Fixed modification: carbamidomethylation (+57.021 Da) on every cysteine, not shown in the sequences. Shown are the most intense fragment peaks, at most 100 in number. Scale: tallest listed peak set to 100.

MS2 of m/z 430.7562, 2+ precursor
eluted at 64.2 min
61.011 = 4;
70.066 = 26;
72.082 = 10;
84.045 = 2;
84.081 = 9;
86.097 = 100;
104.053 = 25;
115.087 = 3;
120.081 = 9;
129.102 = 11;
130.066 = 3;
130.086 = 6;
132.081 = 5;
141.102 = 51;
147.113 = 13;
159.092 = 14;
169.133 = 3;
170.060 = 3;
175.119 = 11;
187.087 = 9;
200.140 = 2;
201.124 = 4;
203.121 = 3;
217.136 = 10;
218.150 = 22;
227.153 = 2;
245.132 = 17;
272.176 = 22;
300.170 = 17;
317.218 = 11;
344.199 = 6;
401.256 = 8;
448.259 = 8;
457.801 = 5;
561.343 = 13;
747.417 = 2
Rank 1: LWLMVAK, 0.99
Elemental formula: C42H69N9O8S
Calculated monoisotopic mass: 859.4990 Da
Mass error: -1.3 ppm
Backbone bonds with an ion: 6 of 6
Peak annotations:
147.113,y1
218.150,y2
317.218,y3
448.259,y4
561.343,y5
747.417,y6
300.170,b2
129.102,y1-H2O
130.086,y1-NH3
200.140,y2-H2O
201.124,y2-NH3
272.176,a2
217.136,internal LM-CO
245.132,internal LM
344.199,internal LMV
72.082,imm. V
84.081,imm. K-NH3
86.097,imm. L/I
104.053,imm. M
159.092,imm. W

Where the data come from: Biological source: Arabidopsis thaliana. The sample: strain: Col-0; material: roots; treatment: naphthyl acetic acid; dose: 5 µM; time: 3 days after treatment (17 days growth); medium: 0.3x Murashige and Skoog, 1% sucrose, liquid; extract: anti-GFP co-immunoprecipitation of crosslinked microsomes. Digestion of the proteins employed trypsin. The experiment used Q Exactive as its mass spectrometer.